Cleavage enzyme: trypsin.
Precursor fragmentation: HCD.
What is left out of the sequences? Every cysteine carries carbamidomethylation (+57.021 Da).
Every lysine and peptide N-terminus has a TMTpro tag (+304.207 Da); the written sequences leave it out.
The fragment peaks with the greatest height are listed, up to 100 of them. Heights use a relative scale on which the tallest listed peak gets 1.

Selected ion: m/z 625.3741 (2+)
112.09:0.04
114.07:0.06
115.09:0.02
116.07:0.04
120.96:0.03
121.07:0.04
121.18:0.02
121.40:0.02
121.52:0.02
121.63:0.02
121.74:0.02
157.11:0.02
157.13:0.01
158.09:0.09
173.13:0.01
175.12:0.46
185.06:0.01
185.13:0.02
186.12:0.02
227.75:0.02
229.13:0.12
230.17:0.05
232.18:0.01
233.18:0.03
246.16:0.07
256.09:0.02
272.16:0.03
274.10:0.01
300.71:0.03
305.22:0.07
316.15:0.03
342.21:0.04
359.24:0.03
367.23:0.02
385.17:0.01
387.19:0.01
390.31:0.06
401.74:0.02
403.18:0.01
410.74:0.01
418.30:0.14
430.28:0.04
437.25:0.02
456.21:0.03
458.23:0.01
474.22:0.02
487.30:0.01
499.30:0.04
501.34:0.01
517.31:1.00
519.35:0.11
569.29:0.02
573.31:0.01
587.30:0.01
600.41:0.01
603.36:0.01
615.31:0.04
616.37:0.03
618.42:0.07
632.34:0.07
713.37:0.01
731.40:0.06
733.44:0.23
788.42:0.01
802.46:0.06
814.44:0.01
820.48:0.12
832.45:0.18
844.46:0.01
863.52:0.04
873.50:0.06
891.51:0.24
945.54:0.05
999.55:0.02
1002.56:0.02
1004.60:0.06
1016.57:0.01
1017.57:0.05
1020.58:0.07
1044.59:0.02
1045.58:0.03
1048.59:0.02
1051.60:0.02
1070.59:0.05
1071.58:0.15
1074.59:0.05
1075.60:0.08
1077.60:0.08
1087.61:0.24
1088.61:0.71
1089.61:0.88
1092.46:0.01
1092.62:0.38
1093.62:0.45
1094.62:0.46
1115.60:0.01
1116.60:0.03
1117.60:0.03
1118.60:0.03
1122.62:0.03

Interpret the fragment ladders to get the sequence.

In neutral form, the 2+ precursor at m/z 625.3741 has a mass of 1248.734 Da.

With water plus a proton (19.018) as the starting point, the y ladder from the C-terminus reads:
y1 175.12: +156.10 = R
y2 246.16: +71.04 = A
y3 359.24: +113.08 = L/I
y4 430.28: +71.04 = A
y5 517.31: +87.03 = S
y6 632.34: +115.03 = D
y7 731.40: +99.06 = V
y8 832.45: +101.05 = T
End of the y ladder to MH+: 417.29 = L/I with the terminal +304.21

b series read N-terminus first; origin at a proton (1.007):
b1 418.30: +417.29 = L/I with the terminal +304.21
b2 519.35: +101.05 = T
b3 618.42: +99.07 = V
b4 733.44: +115.02 = D
b5 820.48: +87.04 = S
b6 891.51: +71.03 = A
b7 1004.60: +113.09 = L/I
Interval from the last b ion to the full peptide (MH+ less H2O): 227.13 = tentatively A + R, or L/I + N, or Q + V, order unknown

The matched peptide is LTVDSAIAR, calculated mass 1248.736 Da. Telling L from I takes more than these masses.

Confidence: 99%
Peaks accounted for: immonium R-NH3 112.09 | y1-H2O+ 157.11 | internal-AI-CO 157.13 | y1-NH3+ 158.09 | y1+ 175.12 | internal-AI 185.13 | y2-NH3+ 229.13 | y2+ 246.16 | internal-DSA-H2O 256.09 | internal-SAI 272.16 | internal-DSA 274.10 | intact tag 305.22 | internal-TVD 316.15 | y3-NH3+ 342.21 | y3+ 359.24 | internal-DSAI 387.19 | a1+ 390.31 | internal-TVDS 403.18 | b1+ 418.30 | y4+ 430.28 | y5-H2O+ 499.30 | b2-H2O+ 501.34 | y5+ 517.31 | b2+ 519.35 | b3-H2O+ 600.41 | y6-NH3+ 615.31 | parent-H2O++ 616.37 | b3+ 618.42 | y6+ 632.34 | y7+ 731.40 | b4+ 733.44 | b5-H2O+ 802.46 | y8-H2O+ 814.44 | b5+ 820.48 | y8+ 832.45 | a6+ 863.52 | b6-H2O+ 873.50 | b6+ 891.51 | b7+ 1004.60